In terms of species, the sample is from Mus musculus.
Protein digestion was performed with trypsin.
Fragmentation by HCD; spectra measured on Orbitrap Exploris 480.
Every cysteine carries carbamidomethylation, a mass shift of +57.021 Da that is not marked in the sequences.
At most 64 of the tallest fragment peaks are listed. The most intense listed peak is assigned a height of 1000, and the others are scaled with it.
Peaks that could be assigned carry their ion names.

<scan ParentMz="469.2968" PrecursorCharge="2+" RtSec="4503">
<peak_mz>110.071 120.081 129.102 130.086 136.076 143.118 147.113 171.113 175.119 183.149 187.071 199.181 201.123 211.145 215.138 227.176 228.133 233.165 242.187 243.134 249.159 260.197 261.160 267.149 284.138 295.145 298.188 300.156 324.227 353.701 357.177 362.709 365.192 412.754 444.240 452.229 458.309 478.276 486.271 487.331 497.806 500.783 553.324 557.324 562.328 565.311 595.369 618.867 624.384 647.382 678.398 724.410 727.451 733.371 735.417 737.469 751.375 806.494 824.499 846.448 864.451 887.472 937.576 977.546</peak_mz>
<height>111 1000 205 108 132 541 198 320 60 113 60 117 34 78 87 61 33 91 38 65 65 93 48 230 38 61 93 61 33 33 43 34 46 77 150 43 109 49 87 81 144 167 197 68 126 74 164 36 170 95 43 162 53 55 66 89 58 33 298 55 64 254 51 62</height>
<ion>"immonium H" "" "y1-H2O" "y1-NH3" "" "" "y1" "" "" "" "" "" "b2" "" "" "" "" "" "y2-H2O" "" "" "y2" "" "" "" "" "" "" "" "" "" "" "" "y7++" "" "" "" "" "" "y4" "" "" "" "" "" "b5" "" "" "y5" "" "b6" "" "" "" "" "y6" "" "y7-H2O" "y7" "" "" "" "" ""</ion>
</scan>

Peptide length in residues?
8 residues long.

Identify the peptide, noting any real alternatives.
  LSLHNILK, probability 99%

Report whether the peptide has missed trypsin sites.
None.